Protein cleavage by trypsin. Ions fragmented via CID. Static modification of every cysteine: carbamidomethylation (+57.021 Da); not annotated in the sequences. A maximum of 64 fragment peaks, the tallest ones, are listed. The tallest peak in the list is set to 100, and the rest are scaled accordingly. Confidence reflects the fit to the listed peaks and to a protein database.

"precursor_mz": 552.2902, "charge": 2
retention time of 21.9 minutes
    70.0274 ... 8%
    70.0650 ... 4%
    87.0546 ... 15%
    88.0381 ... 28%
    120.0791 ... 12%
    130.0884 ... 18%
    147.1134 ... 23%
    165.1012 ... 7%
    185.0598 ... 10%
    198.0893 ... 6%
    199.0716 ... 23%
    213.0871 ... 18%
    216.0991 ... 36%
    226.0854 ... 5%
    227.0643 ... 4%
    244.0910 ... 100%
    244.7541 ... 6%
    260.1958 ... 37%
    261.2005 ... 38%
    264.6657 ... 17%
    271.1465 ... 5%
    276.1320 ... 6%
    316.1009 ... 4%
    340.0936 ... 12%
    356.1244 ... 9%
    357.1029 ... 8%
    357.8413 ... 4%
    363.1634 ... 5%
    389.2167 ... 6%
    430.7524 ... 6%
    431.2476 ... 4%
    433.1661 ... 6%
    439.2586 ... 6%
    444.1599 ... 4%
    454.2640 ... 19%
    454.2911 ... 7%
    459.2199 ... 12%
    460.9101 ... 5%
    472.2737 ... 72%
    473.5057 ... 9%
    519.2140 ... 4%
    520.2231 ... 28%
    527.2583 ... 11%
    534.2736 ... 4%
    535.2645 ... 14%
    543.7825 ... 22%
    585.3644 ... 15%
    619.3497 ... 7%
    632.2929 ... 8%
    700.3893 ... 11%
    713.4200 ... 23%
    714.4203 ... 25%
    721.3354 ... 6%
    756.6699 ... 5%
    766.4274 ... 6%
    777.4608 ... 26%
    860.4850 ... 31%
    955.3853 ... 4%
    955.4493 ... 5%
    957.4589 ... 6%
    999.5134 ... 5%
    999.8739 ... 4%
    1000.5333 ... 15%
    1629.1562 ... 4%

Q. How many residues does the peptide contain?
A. The peptide is 9 residues long.

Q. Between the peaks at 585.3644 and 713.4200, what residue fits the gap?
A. Delta = 128.0556; match: glutamine (Q) (residue mass 128.0586).

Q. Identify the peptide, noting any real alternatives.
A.
  NEFQIPDLK, very high

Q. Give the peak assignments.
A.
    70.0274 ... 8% ?
    70.0650 ... 4% imm. P
    87.0546 ... 15% a1+
    88.0381 ... 28% imm. D
    120.0791 ... 12% imm. F
    130.0884 ... 18% y1-NH3+
    147.1134 ... 23% y1+
    165.1012 ... 7% ?
    185.0598 ... 10% ?
    198.0893 ... 6% ?
    199.0716 ... 23% ?
    213.0871 ... 18% PD internal
    216.0991 ... 36% a2+
    226.0854 ... 5% b2-H2O+
    227.0643 ... 4% b2-NH3+
    244.0910 ... 100% b2+
    244.7541 ... 6% ?
    260.1958 ... 37% y2+
    261.2005 ... 38% ?
    264.6657 ... 17% ?
    271.1465 ... 5% ?
    276.1320 ... 6% FQ internal
    316.1009 ... 4% ?
    340.0936 ... 12% ?
    356.1244 ... 9% ?
    357.1029 ... 8% ?
    357.8413 ... 4% ?
    363.1634 ... 5% a3+
    389.2167 ... 6% FQI internal
    430.7524 ... 6% y7++
    431.2476 ... 4% ?
    433.1661 ... 6% ?
    439.2586 ... 6% ?
    444.1599 ... 4% ?
    454.2640 ... 19% y4-H2O+
    454.2911 ... 7% ?
    459.2199 ... 12% ?
    460.9101 ... 5% ?
    472.2737 ... 72% y4+
    473.5057 ... 9% ?
    519.2140 ... 4% b4+
    520.2231 ... 28% ?
    527.2583 ... 11% ?
    534.2736 ... 4% ?
    535.2645 ... 14% ?
    543.7825 ... 22% parent-NH3++
    585.3644 ... 15% y5+
    619.3497 ... 7% ?
    632.2929 ... 8% b5+
    700.3893 ... 11% ?
    713.4200 ... 23% y6+
    714.4203 ... 25% ?
    721.3354 ... 6% ?
    756.6699 ... 5% ?
    766.4274 ... 6% ?
    777.4608 ... 26% ?
    860.4850 ... 31% y7+
    955.3853 ... 4% ?
    955.4493 ... 5% ?
    957.4589 ... 6% b8+
    999.5134 ... 5% ?
    999.8739 ... 4% ?
    1000.5333 ... 15% ?
    1629.1562 ... 4% ?

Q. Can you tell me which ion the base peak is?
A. m/z 244.0910 represents b2+, namely the first 2 residues (NE), charge 1+.

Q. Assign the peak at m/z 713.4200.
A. Identity of m/z 713.4200: y6+ - the last 6 residues (QIPDLK), charge 1+.

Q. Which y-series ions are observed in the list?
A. y1, y2, y4, y5, y6 and y7.